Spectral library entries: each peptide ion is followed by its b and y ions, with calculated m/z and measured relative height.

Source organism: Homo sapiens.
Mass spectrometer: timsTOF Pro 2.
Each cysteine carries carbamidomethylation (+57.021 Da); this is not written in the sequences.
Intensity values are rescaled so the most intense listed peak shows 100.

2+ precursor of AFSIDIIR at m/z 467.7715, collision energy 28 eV
(219.1128 19) [b2+]
(401.2871 18) [y3+]
(516.3140 75) [y4+]
(629.3981 27) [y5+]
(647.3399 13) [b6+]
(716.4301 100) [y6+]
(760.4240 14) [b7+]
(863.4985 22) [y7+]

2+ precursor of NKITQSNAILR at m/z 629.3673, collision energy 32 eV
(243.1452 42) [b2+]
(288.2030 11) [y2+]
(356.2292 25) [b3+]
(457.2769 13) [b4+]
(472.3242 15) [y4+]
(585.3355 27) [b5+]
(586.3671 21) [y5+]
(672.3675 15) [b6+]
(673.3992 48) [y6+]
(801.4577 41) [y7+]
(857.4476 21) [b8+]
(902.5054 100) [y8+]
(1015.5895 70) [y9+]
(1083.6157 19) [b10+]

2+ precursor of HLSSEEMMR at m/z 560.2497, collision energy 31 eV
(251.1503 17) [b2+]
(338.1823 6) [b3+]
(425.2143 11) [b4+]
(437.1999 8) [y3+]
(554.2569 8) [b5+]
(566.2425 9) [y4+]
(683.2995 3) [b6+]
(695.2851 12) [y5+]
(782.3171 15) [y6+]
(814.3400 7) [b7+]
(869.3492 100) [y7+]
(945.3805 1) [b8+]
(982.4332 32) [y8+]

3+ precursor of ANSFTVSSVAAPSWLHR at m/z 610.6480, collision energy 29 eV
(273.1194 39) [b3+]
(398.2166 26) [y6++]
(425.2619 20) [y3+]
(433.7352 13) [y7++]
(469.2538 35) [y8++]
(521.2354 23) [b5+]
(562.3040 98) [y10++]
(605.8200 56) [y11++]
(611.3412 50) [y4+]
(620.3038 21) [b6+]
(655.3542 63) [y12++]
(698.3733 37) [y5+]
(705.8781 100) [y13++]
(779.4122 40) [y14++]
(794.3679 16) [b8+]
(795.4260 90) [y6+]
(822.9283 44) [y15++]
(866.4631 51) [y7+]
(879.9497 34) [y16++]
(893.4363 17) [b9+]
(937.5002 37) [y8+]
(964.4734 11) [b10+]
(1036.5687 13) [y9+]
(1123.6007 10) [y10+]
(1210.6327 12) [y11+]

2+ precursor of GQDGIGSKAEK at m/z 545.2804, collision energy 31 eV
(276.1554 42) [y2+]
(347.1925 38) [y3+]
(358.1357 39) [b4+]
(471.2198 12) [b5+]
(475.2875 17) [y4+]
(562.3195 31) [y5+]
(615.2733 38) [b7+]
(619.3409 100) [y6+]
(732.4250 22) [y7+]
(789.4465 26) [y8+]
(814.4053 8) [b9+]
(904.4734 69) [y9+]
(943.4479 7) [b10+]

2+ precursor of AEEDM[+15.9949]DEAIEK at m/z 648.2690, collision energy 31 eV
(276.1554 100) [y2+]
(330.1296 8) [b3+]
(389.2395 45) [y3+]
(445.1565 18) [b4+]
(460.2766 29) [y4+]
(589.3192 26) [y5+]
(592.1919 23) [b5+]
(704.3461 81) [y6+]
(707.2189 19) [b6+]
(836.2615 23) [b7+]
(851.3815 21) [y7+]
(907.2986 25) [b8+]
(966.4084 23) [y8+]
(1020.3826 11) [b9+]
(1095.4510 77) [y9+]
(1149.4252 10) [b10+]

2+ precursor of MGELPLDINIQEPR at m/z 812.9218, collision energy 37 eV
(272.1717 56) [y2+]
(318.1118 86) [b3+]
(401.2143 28) [y3+]
(431.1959 64) [b4+]
(528.2487 70) [b5+]
(529.2729 60) [y4+]
(641.3327 70) [b6+]
(642.3569 35) [y5+]
(756.3597 23) [b7+]
(756.3999 81) [y6+]
(869.4437 22) [b8+]
(869.4839 52) [y7+]
(983.4866 17) [b9+]
(984.5109 54) [y8+]
(1096.5707 25) [b10+]
(1097.5950 15) [y9+]
(1194.6477 100) [y10+]
(1224.6293 8) [b11+]
(1307.7318 32) [y11+]

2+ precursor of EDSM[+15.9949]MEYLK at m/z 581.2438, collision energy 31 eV
(245.0768 22) [b2+]
(260.1969 31) [y2+]
(332.1088 22) [b3+]
(423.2602 69) [y3+]
(479.1442 29) [b4+]
(552.3028 34) [y4+]
(610.1848 36) [b5+]
(683.3433 100) [y5+]
(830.3787 50) [y6+]
(917.4107 36) [y7+]
(1032.4376 36) [y8+]

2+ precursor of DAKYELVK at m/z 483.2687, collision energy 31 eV
(246.1812 12) [y2+]
(359.2653 14) [y3+]
(478.2296 21) [b4+]
(488.3079 5) [y4+]
(607.2722 32) [b5+]
(651.3712 100) [y5+]
(720.3563 29) [b6+]
(779.4662 45) [y6+]
(819.4247 25) [b7+]
(850.5033 8) [y7+]

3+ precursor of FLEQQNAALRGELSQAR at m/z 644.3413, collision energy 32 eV
(261.1598 6) [b2+]
(374.2146 1) [y3+]
(390.2024 7) [b3+]
(458.7516 5) [y8++]
(461.2467 5) [y4+]
(515.2936 4) [y9++]
(518.2609 11) [b4+]
(550.8122 13) [y10++]
(574.3307 6) [y5+]
(586.3146 3) [b10++]
(586.3307 5) [y11++]
(643.3522 21) [y12++]
(646.3195 4) [b5+]
(679.3466 2) [b12++]
(703.3734 4) [y6+]
(707.3815 19) [y13++]
(735.8886 5) [b13++]
(760.3624 3) [b6+]
(760.3948 3) [y7+]
(771.4108 56) [y14++]
(779.4046 6) [b14++]
(831.3995 2) [b7+]
(835.9321 100) [y15++]
(843.4339 3) [b15++]
(878.9525 3) [b16++]
(892.4741 17) [y16++]
(902.4366 3) [b8+]
(1100.6171 1) [y10+]

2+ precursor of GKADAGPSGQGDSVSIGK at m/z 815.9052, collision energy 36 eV
(372.1878 100) [b4+]
(404.2504 57) [y4+]
(500.2463 72) [b6+]
(684.3311 62) [b8+]
(705.3777 39) [y7+]
(869.4112 39) [b10+]
(890.4578 16) [y9+]
(1131.5641 67) [y12+]
(1188.5854 14) [y13+]
(1227.5601 33) [b14+]
(1445.6866 39) [y16+]

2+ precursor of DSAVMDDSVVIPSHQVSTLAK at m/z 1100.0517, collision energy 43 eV
(373.1718 33) [b4+]
(432.2816 25) [y4+]
(504.2122 100) [b5+]
(734.2662 50) [b7+]
(821.2982 54) [b8+]
(920.3666 55) [b9+]
(970.5316 40) [y9+]
(1019.4350 61) [b10+]
(1067.5844 48) [y10+]
(1132.5190 23) [b11+]
(1180.6685 23) [y11+]
(1465.8373 13) [y14+]

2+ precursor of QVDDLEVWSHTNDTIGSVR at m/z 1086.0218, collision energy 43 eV
(418.2408 38) [y4+]
(571.2722 100) [b5+]
(632.3726 46) [y6+]
(700.3148 79) [b6+]
(799.3832 57) [b7+]
(1186.5811 45) [y11+]
(1372.6604 39) [y12+]

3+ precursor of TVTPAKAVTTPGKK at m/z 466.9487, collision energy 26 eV
(265.6685 34) [y5++]
(275.2078 15) [y2+]
(302.1711 29) [b3+]
(332.2292 34) [y3+]
(429.2820 44) [y4+]
(465.2926 35) [y9++]
(500.8111 29) [y10++]
(530.3297 39) [y5+]
(549.3375 84) [y11++]
(598.3559 19) [b6+]
(599.8613 100) [y12++]
(631.3774 52) [y6+]
(649.3956 11) [y13++]
(669.3930 21) [b7+]
(730.4457 27) [y7+]
(768.4614 3) [b8+]
(801.4829 44) [y8+]
(869.5091 10) [b9+]
(929.5778 19) [y9+]
(1000.6149 22) [y10+]
(1067.6095 14) [b11+]
(1097.6677 3) [y11+]